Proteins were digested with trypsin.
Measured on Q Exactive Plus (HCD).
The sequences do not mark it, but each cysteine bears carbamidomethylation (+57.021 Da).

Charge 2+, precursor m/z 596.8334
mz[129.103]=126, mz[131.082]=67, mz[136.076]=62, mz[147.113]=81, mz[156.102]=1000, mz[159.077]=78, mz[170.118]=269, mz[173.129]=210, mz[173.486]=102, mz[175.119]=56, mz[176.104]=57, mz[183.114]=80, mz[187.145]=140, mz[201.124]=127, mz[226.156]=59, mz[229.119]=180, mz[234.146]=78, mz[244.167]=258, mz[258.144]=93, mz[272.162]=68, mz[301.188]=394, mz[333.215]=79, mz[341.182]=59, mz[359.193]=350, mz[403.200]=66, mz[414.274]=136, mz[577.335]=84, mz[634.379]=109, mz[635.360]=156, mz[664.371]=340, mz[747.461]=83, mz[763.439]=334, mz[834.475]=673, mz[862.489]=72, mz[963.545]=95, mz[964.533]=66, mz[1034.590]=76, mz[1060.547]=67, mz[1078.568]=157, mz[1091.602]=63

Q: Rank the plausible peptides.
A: TGK[Lactyl]AVSYLGPK
Reliability: probable
Alternative assignments: none

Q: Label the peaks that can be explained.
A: 834.475 [y8], 301.188 [y3], 359.193 [b3], 664.371 [y6], 763.439 [y7], 244.167 [y2], 414.274 [y4], 129.103 [y1-H2O], 258.144 [int. GK[Lactyl]], 577.335 [y5], 147.113 [y1], 159.077 [b2], 1034.590 [y9], 272.162 [int. K[Lactyl]A], 131.082 [a2], 1091.602 [y10], 136.076 [imm(Y)], 226.156 [y2-H2O], 341.182 [b3-H2O]